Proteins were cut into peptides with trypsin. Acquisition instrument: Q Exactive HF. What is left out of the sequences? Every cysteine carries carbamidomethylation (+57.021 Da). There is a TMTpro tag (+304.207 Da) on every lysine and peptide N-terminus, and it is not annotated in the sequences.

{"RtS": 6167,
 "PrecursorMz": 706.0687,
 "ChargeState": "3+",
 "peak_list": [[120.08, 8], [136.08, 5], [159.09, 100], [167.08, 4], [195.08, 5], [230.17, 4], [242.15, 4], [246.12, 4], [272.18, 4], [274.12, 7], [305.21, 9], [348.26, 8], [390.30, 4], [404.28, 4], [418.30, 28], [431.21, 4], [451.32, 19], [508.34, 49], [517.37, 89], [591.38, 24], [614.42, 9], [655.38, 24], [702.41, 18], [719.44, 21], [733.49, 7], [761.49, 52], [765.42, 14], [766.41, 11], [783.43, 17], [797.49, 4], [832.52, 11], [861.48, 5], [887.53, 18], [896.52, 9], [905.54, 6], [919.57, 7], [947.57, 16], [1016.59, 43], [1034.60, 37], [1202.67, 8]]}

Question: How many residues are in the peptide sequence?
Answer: The peptide has 12 residues.

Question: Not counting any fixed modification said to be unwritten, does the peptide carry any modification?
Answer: Yes - oxidation on M10.

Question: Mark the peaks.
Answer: 451.32 is y1, 508.34 is y2, 655.38 is y3, 783.43 is y4, 896.52 is y5, 418.30 is b1, 517.37 is b2, 614.42 is b3, 761.49 is b4, 947.57 is b5, 1034.60 is b6, 591.38 is y3-64, 719.44 is y4-64, 765.42 is y4-18, 766.41 is y4-17, 832.52 is y5-64, 1016.59 is b6-18, 1202.67 is b7-18, 390.30 is a1, 733.49 is a4, 919.57 is a5, 242.15 is internal-LQ, 246.12 is internal-WS-28, 274.12 is internal-WS, 431.21 is internal-PFW, 120.08 is immonium F, 159.09 is immonium W, 305.21 is whole tag

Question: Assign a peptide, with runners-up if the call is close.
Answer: LVPFWSWLQM(+15.99)GK (99%)